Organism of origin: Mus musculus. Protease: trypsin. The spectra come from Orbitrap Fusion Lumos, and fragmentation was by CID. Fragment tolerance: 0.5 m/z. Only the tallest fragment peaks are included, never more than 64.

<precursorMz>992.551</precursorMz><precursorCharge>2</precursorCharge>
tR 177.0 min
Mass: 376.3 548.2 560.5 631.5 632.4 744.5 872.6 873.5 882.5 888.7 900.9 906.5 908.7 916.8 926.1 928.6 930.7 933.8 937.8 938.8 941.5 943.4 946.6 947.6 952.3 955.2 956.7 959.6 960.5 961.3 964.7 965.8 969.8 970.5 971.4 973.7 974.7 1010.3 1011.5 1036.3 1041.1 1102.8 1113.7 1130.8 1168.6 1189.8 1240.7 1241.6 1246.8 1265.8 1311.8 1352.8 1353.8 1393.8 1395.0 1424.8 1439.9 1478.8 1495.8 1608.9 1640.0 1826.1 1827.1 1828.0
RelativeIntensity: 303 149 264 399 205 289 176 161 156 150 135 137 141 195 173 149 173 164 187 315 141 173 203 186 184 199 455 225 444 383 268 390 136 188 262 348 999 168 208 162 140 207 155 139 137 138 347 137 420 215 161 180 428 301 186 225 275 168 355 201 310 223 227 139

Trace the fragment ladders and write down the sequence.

The precursor ion at m/z 992.551 carries charge 2+, so its neutral mass is 1983.087 Da.

y ions: C-terminus first, starting mass water plus a proton (19.018):
y1 376.3: +357.3 = K(+229.16)
y3 560.5: +184.2 = maybe A + L/I, or P + S; order not shown
y4 631.5: +71.0 = A
y5 744.5: +113.0 = L/I
y6 872.6: +128.1 = Q
y7 973.7: +101.1 = T
y8 1102.8: +129.1 = E
y9 1265.8: +163.0 = Y
y10 1352.8: +87.0 = S
y11 1439.9: +87.1 = S
y13 1640.0: +200.1 = maybe A + E, or L/I + S, or T + V; order not shown
From the last y ion to the whole peptide (MH+): 344.1 = D with the terminal +229.16

b ions, from the N-terminus, starting at a proton (1.007):
b ion 632.4: +631.4 = a gap, left open
b ion 882.5: +250.1 = maybe H + L/I, or S + Y; order not shown
b ion 1011.5: +129.0 = E
b ion 1240.7: +229.2 = maybe D + N, or Q + T; order not shown
b ion 1353.8: +113.1 = L/I
b ion 1424.8: +71.0 = A
b ion 1495.8: +71.0 = A
b ion 1608.9: +113.1 = L/I
From the final b ion to the whole peptide (MH+ minus water): 357.2 = K(+229.16)

Together the steps give [TMT6plex]-D[200.1]SSYETQLAALK[TMT6plex], with each open stretch written as its mass. L stands for leucine or isoleucine, which have the same mass.

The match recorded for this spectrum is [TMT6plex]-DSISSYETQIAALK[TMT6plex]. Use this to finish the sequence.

200.1: SI, 200.116 by calculation
Whole peptide: calculated 1983.093 Da, measured 1983.087.

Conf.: 99%
Fragment ions: 376.3 -> y1, 560.5 -> y3, 631.5 -> y4, 744.5 -> y5, 872.6 -> y6, 973.7 -> y7, 1102.8 -> y8, 1265.8 -> y9, 1352.8 -> y10, 1439.9 -> y11, 1640.0 -> y13, 632.4 -> b4, 882.5 -> b6, 1011.5 -> b7, 1240.7 -> b9, 1353.8 -> b10, 1424.8 -> b11, 1495.8 -> b12, 1608.9 -> b13, 956.7 -> y7-NH3, 1478.8 -> b12-NH3, 1241.6 -> b9 iso1